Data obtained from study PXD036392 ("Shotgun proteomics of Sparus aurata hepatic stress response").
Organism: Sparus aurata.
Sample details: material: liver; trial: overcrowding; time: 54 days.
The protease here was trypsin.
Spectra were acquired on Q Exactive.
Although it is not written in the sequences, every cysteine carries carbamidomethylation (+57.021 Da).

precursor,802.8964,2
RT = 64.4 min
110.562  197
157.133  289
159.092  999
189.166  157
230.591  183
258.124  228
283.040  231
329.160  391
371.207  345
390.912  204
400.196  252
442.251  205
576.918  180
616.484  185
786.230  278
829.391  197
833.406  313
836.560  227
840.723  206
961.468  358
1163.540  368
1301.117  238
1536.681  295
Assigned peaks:
ion	m/z
y(8)	833.406
y(9)	961.468
y(11)	1163.540
b(3)	371.207
b(4)	442.251
a(2)	157.133
int WA	258.124
int WAA	329.160
immonium W	159.092
Sequence: AIWAAMQTQSANNAK
Estimated probability: 0.90
Modifications: none
Precursor mass error: +0.4 ppm
Explained intensity: 54%
Cleavages seen: 4 of 14
Order not shown by the fragments: A1-W3, A5-M6, T8-K15